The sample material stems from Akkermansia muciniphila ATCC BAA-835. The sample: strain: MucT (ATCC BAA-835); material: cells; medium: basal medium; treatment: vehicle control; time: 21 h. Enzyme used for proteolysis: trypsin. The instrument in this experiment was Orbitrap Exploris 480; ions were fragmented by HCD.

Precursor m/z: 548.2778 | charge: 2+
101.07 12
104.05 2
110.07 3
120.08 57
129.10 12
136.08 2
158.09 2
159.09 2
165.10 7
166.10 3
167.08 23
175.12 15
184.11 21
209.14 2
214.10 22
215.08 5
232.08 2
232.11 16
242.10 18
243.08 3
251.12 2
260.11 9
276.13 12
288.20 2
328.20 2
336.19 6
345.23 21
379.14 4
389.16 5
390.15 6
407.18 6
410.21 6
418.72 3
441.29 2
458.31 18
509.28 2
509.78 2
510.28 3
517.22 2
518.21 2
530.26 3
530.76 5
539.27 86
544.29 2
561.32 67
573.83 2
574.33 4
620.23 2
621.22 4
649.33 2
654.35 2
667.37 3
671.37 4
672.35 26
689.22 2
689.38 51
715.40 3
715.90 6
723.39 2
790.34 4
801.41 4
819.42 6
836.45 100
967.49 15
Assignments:
836.45 → y(7)
539.27 → parent-H2O++
561.32 → y(5)
120.08 → immonium F
689.38 → y(6)
672.35 → y(6)-NH3
345.23 → y(3)
242.10 → b(2)-H2O
458.31 → y(4)
232.11 → a(2)
967.49 → y(8)
175.12 → y(1)
101.07 → a(1)
276.13 → int FQ
260.11 → b(2)
407.18 → b(3)
390.15 → b(3)-NH3
410.21 → y(7)-NH3++
819.42 → y(7)-NH3
389.16 → b(3)-H2O
379.14 → int FQC
621.22 → b(5)-NH3
790.34 → b(7)-H2O
243.08 → b(2)-NH3
418.72 → y(7)++
288.20 → y(2)
158.09 → y(1)-NH3
104.05 → immonium M
328.20 → y(3)-NH3
544.29 → y(5)-NH3
232.08 → int QC
517.22 → b(4)-H2O
518.21 → b(4)-NH3
620.23 → b(5)-H2O
441.29 → y(4)-NH3
Potential peptides:
1. QMFQCLGLR: 99%
Measured neutral mass: 1094.541 Da